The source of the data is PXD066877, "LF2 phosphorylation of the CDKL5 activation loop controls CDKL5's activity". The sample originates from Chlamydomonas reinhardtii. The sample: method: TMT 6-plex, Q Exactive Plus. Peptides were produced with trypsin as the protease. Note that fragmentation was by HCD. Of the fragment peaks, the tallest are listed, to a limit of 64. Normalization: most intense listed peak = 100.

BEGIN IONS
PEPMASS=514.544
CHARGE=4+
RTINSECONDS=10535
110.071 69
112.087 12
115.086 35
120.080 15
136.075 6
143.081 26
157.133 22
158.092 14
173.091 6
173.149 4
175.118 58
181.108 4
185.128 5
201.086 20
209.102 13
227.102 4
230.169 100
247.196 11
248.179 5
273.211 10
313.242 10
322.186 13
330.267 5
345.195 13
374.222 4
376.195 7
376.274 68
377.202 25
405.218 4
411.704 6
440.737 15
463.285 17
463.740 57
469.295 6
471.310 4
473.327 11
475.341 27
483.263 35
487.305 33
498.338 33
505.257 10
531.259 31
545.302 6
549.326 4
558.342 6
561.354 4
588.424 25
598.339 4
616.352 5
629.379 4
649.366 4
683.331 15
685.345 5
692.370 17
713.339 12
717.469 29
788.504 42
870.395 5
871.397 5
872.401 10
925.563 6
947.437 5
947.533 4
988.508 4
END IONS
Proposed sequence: AAEK(tmt)EAETAHAELVK(tmt) - 0.99
Modifications: a TMT 6/10/11-plex tag on K4 and a TMT 6/10/11-plex tag on K15 | Share of listed intensity explained: 42% | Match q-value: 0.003 | Order taken from the database: E3-K4, A6-E7, T8-A9
Fragment matches:
230.17	cleaved tag
110.07	imm. H
376.27	y1
788.50	y5
115.09	a2
717.47	y4
475.34	y2
143.08	b2
588.42	y3
463.29	y6++
558.34	internal AEK(tmt)
925.56	y6
649.37	y10++
549.33	y8++
629.38	b4